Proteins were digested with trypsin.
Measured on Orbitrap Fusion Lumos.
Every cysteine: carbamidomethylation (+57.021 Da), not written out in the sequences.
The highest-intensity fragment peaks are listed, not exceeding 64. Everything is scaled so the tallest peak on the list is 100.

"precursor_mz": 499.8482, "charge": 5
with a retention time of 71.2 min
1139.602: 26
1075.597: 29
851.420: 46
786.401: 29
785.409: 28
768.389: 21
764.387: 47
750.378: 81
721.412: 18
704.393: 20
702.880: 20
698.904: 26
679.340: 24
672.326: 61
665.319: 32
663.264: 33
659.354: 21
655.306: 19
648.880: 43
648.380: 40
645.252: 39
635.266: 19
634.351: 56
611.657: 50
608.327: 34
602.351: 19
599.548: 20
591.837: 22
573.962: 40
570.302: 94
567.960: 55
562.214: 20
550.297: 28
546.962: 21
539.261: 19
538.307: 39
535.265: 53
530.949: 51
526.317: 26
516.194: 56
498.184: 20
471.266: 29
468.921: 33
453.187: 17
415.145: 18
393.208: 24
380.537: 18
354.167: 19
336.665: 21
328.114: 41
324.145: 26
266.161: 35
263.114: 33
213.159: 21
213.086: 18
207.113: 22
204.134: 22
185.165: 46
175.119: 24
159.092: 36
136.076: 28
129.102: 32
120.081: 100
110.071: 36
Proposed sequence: TPDDSFLEWHKPASVLHNM[+15.9949]VR
How sure: 0.99
Alternative assignments: nothing close
Formula: C111H167N31O33S; Calculated mass: 2494.2063 Da; Mass error: -0.7 ppm; Backbone bonds with an ion: 11 of 20; Precursor neutral mass: 2494.205 Da
Identified fragments:
* 175.119 = y1
* 535.265 = y4
* 672.326 = y5
* 336.665 = y5^2+
* 785.409 = y6
* 393.208 = y6^2+
* 1139.602 = y10
* 570.302 = y10^2+
* 380.537 = y10^3+
* 634.351 = y11^2+
* 702.880 = y12^2+
* 468.921 = y12^3+
* 530.949 = y13^3+
* 573.962 = y14^3+
* 611.657 = y15^3+
* 516.194 = b5
* 663.264 = b6
* 471.266 = y4-CH4SO
* 608.327 = y5-CH4SO
* 721.412 = y6-CH4SO
* 768.389 = y6-NH3
* 1075.597 = y10-CH4SO
* 538.307 = y10-CH4SO^2+
* 602.351 = y11-CH4SO^2+
* 498.184 = b5-H2O
* 645.252 = b6-H2O
* 635.266 = a6
* 185.165 = int(VL-CO)
* 213.086 = int(PD)
* 213.159 = int(VL)
* 266.161 = int(HK)
* 324.145 = int(WH)
* 328.114 = int(PDD)
* 415.145 = int(PDDS)
* 453.187 = int(EWH)
* 562.214 = int(PDDSF)
* 110.071 = imm(H)
* 120.081 = imm(F)
* 159.092 = imm(W)